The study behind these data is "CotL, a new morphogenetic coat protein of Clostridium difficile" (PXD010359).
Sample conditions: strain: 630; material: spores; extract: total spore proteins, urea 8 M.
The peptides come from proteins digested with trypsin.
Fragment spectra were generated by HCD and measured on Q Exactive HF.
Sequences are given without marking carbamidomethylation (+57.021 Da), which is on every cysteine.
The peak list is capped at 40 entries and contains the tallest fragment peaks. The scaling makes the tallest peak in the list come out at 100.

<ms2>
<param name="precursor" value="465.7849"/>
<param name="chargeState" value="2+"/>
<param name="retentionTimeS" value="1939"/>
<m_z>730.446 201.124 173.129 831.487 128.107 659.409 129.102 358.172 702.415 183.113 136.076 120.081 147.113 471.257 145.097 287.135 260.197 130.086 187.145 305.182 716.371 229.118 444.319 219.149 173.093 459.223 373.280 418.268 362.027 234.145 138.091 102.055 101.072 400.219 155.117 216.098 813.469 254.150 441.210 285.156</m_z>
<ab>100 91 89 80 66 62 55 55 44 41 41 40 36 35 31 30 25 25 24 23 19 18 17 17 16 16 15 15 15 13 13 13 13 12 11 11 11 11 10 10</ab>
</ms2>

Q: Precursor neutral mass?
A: By the relation M = (m/z − 1.00728) × 2, M is 929.555 Da.

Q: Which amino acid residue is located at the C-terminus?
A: K = lysine.

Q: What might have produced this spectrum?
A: VTASQAIIK
Estimated confidence: 0.99
Not ruled out: none

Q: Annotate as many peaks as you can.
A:
mz,ion
101.072,imm. Q
129.102,y1-H2O
130.086,y1-NH3
145.097,TA-CO internal
147.113,y1
173.093,TA internal
173.129,a2
183.113,b2-H2O
201.124,b2
216.098,SQ internal
254.150,b3-H2O
260.197,y2
287.135,ASQ internal
358.172,ASQA internal
373.280,y3
400.219,SQAI internal
444.319,y4
659.409,y6
730.446,y7
831.487,y8

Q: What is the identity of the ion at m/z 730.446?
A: m/z 730.446 = y7; the last 7 residues (ASQAIIK), charge 1+.

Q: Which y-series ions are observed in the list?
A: y1, y2, y3, y4, y6, y7 and y8.

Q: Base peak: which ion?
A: The peak at m/z 730.446 is y7: the last 7 residues (ASQAIIK), charge 1+.